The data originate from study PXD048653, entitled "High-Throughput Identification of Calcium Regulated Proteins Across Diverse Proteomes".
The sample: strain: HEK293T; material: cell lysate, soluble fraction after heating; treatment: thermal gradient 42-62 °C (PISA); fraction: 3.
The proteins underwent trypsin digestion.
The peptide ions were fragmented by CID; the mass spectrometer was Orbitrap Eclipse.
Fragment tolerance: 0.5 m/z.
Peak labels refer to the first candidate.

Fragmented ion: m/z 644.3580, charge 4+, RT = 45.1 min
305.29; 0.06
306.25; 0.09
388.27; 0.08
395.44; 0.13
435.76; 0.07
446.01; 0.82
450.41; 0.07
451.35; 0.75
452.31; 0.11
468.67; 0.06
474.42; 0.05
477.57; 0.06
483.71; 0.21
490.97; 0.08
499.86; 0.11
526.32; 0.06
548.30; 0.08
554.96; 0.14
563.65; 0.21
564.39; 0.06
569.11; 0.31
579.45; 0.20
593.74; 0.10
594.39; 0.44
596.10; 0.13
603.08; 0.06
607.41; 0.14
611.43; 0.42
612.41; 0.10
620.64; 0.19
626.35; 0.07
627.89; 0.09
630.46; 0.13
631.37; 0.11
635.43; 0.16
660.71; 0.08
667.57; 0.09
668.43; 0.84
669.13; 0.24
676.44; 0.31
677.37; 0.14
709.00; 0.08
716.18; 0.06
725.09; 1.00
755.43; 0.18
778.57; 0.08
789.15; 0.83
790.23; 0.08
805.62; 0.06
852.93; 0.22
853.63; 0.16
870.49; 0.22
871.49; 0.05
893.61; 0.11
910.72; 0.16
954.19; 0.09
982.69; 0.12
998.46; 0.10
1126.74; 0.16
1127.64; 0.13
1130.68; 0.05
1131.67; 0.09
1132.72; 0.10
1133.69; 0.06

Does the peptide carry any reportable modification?
Yes, as follows: a TMTpro tag on the N-terminus, a TMTpro tag on K7, carbamidomethylation on C14 and a TMTpro tag on K15.

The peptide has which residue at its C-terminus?
Lysine (K).

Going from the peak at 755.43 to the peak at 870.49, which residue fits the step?
A gap of 115.06 fits aspartate (D), residue mass 115.03.

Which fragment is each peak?
| m/z | ion |
|---|---|
| 451.35 | y1 |
| 611.43 | y2 |
| 306.25 | y2++ |
| 668.43 | y3 |
| 755.43 | y4 |
| 870.49 | y5 |
| 435.76 | y5++ |
| 998.46 | y6 |
| 499.86 | y6++ |
| 1126.74 | y7 |
| 620.64 | y8++ |
| 893.61 | y10++ |
| 596.10 | y10+++ |
| 548.30 | b3 |
| 676.44 | b4 |
| 395.44 | b5++ |
| 725.09 | b8++ |
| 789.15 | b9++ |
| 852.93 | b10++ |
| 910.72 | b11++ |
| 954.19 | b12++ |
| 982.69 | b13++ |
| 594.39 | y2-NH3 |
| 554.96 | y7-H2O++ |
| 716.18 | b8-H2O++ |
| 452.31 | y1 M+1 |
| 612.41 | y2 M+1 |
| 677.37 | b4 M+1 |
| 871.49 | y5 M+1 |
| 1127.64 | y7 M+1 |

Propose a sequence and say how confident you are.
[TMTpro]-GGEQINK[TMTpro]IQQDSGC[Carbamidomethyl]K[TMTpro]
Certainty: secure

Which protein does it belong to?
Far upstream element-binding protein 2 (KHSRP, Q92945), residues 163 to 177.